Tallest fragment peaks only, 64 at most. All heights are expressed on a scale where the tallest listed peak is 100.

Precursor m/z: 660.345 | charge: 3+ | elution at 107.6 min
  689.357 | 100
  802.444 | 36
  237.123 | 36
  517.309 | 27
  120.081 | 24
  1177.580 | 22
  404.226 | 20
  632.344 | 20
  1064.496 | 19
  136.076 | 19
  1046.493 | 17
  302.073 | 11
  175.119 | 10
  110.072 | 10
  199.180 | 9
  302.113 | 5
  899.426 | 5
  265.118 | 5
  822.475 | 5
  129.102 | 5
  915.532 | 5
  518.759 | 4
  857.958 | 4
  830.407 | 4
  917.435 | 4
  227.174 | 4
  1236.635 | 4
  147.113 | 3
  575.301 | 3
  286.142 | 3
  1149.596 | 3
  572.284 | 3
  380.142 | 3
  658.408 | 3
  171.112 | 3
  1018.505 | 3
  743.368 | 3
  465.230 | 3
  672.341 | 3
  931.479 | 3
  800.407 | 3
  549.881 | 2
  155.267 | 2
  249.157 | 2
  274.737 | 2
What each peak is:
175.119 y1
404.226 y3
517.309 y4
632.344 y5
689.357 y6
802.444 y7
915.532 y8
1236.635 y11
857.958 y15 2+
265.118 b2
380.142 b3
743.368 b6
830.407 b7
917.435 b8
1064.496 b9
1177.580 b10
672.341 y6-NH3
899.426 b8-H2O
1046.493 b9-H2O
237.123 a2
1149.596 a10
171.112 LG internal
199.180 LL-CO internal
227.174 LL internal
110.072 H immonium
120.081 F immonium
136.076 Y immonium
Assignment: TYDLLHSSFLLGDLTQR (prob. 0.99)
Modifications: none
Elemental formula: C89H139N23O28
Monoisotopic mass: 1978.0160 Da
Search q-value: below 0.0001
Order taken from the database: T1-Y2, L4-H6, T15-Q16

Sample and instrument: The specimen is from Arabidopsis thaliana. Atlas of the proteome and phosphoproteome of 30 tissues of Arabidopsis thaliana Col-0, with protein complex profiling by size-exclusion chromatography in leaf, flower and root, and a seed protein chase experiment with cycloheximide or MG132 over 8 to 24 h. Each sample was deeply fractionated offline, so runs are fractions of samples. The sample: strain: Columbia-0; genotype: wild type. Protein digestion was performed with trypsin. The mass spectrometer used was Q Exactive HF, with HCD as the fragmentation method.